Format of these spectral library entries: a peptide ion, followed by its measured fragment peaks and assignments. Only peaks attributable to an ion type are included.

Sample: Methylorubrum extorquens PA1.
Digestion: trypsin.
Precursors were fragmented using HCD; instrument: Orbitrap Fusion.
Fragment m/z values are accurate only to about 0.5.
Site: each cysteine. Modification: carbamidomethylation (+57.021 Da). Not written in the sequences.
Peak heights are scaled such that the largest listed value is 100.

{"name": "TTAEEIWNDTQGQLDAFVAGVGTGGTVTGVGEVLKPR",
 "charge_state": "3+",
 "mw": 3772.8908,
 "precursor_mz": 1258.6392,
 "mass_to_charge": [1243.5,1565.6,764.7,878.2,1472.8,532.4,514.3,842.8,627.4,645.4,927.6,1358.2,403.3,256.1,272.2,1307.5,1151.0,400.2,201.1,203.1,831.5,646.5,385.3,528.4],
 "y": [100,68,63,62,62,39,39,38,31,29,28,19,18,17,16,16,16,16,14,14,13,13,13,12],
 "label": ["y26^2","y31^2","y16^2","y19^2","y30^2","b5","b5-H2O","y18^2","b6-H2O","b6","y20^2 or b8-H2O","y28^2","b4","b3-H2O","y2","y27^2","y24^2","y3 or y7^2","y3^2","b2","b7","b6 13C","b4-H2O","y10^2"]}
Conf.: firm

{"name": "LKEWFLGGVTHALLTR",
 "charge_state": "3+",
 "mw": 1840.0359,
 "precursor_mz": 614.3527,
 "mass_to_charge": [800.7,569.6,643.2,791.6,736.2,557.6,512.9,576.8,242.2,573.5,1024.8,371.3,811.6,502.4,1025.9,406.4,389.3,175.1,864.6],
 "y": [100,77,68,59,45,42,39,36,33,33,29,29,24,18,17,14,13,12,12],
 "label": ["y14^2","y11^2","y12^2","y14-H2O^2","y13^2","b10-H2O^2 or b4","y10^2","y15^3","b2","y5","y10","b3","y7","y4","y10 13C","y7^2","y3","y1","y15^2"]}
Conf.: firm